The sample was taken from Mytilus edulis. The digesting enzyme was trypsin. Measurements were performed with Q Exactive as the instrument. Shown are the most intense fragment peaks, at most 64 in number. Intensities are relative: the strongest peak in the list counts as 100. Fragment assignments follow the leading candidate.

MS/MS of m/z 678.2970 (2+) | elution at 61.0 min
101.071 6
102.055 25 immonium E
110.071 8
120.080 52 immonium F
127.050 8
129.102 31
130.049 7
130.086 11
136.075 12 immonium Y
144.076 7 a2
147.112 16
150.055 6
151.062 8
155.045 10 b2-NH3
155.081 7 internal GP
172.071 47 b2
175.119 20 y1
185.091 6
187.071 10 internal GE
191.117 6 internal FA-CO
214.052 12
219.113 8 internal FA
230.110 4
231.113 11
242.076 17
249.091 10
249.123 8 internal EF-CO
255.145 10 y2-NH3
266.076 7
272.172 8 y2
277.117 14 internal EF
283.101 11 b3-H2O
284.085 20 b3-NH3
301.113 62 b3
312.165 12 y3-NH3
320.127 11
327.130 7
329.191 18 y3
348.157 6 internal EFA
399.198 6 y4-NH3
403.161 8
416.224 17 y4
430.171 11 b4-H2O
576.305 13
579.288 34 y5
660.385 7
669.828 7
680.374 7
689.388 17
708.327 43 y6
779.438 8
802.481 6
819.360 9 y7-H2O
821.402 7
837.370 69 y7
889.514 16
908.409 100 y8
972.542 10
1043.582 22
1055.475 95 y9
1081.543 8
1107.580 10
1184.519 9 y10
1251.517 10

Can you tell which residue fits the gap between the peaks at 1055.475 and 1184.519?
The spacing comes out at 129.044. That corresponds to glutamate (E), residue mass 129.043.

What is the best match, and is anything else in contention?
NGEFAEEYSGPR
Est. probability: 99%
Alternatives: none in contention

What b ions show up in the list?
b2 and b3.

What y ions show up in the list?
y1, y2, y3, y4, y5, y6, y7, y8, y9 and y10.